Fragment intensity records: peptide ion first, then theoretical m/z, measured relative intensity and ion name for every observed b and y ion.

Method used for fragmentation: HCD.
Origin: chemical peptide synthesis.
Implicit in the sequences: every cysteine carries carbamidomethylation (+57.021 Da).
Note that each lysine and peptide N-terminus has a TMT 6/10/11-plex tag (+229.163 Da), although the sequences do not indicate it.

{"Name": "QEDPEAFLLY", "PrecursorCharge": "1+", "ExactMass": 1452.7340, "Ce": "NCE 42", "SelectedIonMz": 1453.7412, "data": {"358.229": [38, "b_1"],"487.271": [30, "b_2"],"602.298": [100, "b_3"],"699.351": [5, "b_4"],"828.394": [28, "b_5"],"899.431": [12, "b_6"],"1046.499": [2, "b_7"]}}

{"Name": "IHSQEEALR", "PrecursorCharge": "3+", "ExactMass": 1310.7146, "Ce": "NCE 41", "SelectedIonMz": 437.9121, "data": {"175.119": [53, "y_1"],"240.660": [26, "b_2++"],"284.176": [9, "b_3++"],"288.203": [9, "y_2"],"343.254": [100, "b_1"],"348.206": [3, "b_4++"],"359.240": [24, "y_3"],"412.727": [3, "b_5++"],"480.313": [29, "b_2"],"488.283": [25, "y_4"],"567.345": [3, "b_3"],"617.325": [22, "y_5"],"745.384": [7, "y_6"],"832.416": [6, "y_7"]}}

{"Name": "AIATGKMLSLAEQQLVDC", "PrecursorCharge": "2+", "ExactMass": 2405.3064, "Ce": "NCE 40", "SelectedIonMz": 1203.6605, "data": {"179.048": [21, "y_1"],"294.075": [31, "y_2"],"301.207": [77, "b_1"],"393.144": [4, "y_3"],"414.291": [54, "b_2"],"485.328": [40, "b_3"],"586.376": [21, "b_4"],"643.398": [7, "b_5"],"666.410": [100, "b_9++"],"722.952": [69, "b_10++"],"758.470": [85, "b_11++"],"822.992": [93, "b_12++"],"887.021": [57, "b_13++"],"951.050": [33, "b_14++"],"1000.656": [24, "b_6"],"1007.592": [5, "b_15++"],"1131.696": [18, "b_7"],"1244.780": [7, "b_8"],"1331.812": [12, "b_9"],"1444.896": [5, "b_10"]}}

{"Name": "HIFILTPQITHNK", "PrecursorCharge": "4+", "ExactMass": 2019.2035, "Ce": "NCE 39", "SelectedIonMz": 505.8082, "data": {"184.118": [3, "b_1++"],"240.660": [6, "b_2++"],"314.194": [38, "b_3++"],"356.212": [8, "y_7+++"],"364.716": [13, "y_4++"],"367.229": [90, "b_1"],"370.736": [7, "b_4++"],"376.276": [42, "y_1"],"421.258": [9, "y_5++"],"477.802": [2, "b_6++"],"480.313": [84, "b_2"],"485.288": [6, "y_6++"],"490.319": [46, "y_2"],"533.814": [65, "y_7++"],"584.338": [18, "y_8++"],"627.378": [100, "y_3"],"640.880": [4, "y_9++"],"728.425": [38, "y_4"],"740.466": [20, "b_4"],"841.509": [14, "y_5"],"853.550": [4, "b_5"],"969.568": [3, "y_6"],"1066.621": [5, "y_7"]}}

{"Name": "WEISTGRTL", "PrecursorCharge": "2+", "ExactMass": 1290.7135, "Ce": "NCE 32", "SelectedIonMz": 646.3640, "data": {"132.102": [4, "y_1"],"233.150": [28, "y_2"],"389.251": [4, "y_3"],"416.250": [35, "b_1"],"446.272": [6, "y_4"],"530.293": [100, "b_7++"],"545.292": [58, "b_2"],"547.320": [7, "y_5"],"580.817": [28, "b_8++"],"634.352": [30, "y_6"],"658.376": [37, "b_3"],"745.408": [23, "b_4"],"747.436": [41, "y_7"],"846.456": [11, "b_5"],"876.479": [35, "y_8"],"903.477": [8, "b_6"]}}

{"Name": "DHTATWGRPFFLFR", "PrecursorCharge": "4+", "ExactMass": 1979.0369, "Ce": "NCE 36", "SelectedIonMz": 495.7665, "data": {"175.119": [69, "y_1"],"241.632": [61, "b_2++"],"292.156": [31, "b_3++"],"322.187": [11, "y_2"],"327.674": [5, "b_4++"],"345.197": [62, "b_1"],"413.734": [7, "y_6++"],"435.271": [12, "y_3"],"482.256": [81, "b_2"],"520.295": [51, "y_8++"],"582.340": [18, "y_4"],"613.335": [72, "y_9++"],"654.341": [5, "b_4"],"663.859": [100, "y_10++"],"699.378": [64, "y_11++"],"729.408": [9, "y_5"],"749.901": [19, "y_12++"],"755.389": [5, "b_5"],"826.461": [63, "y_6"]}}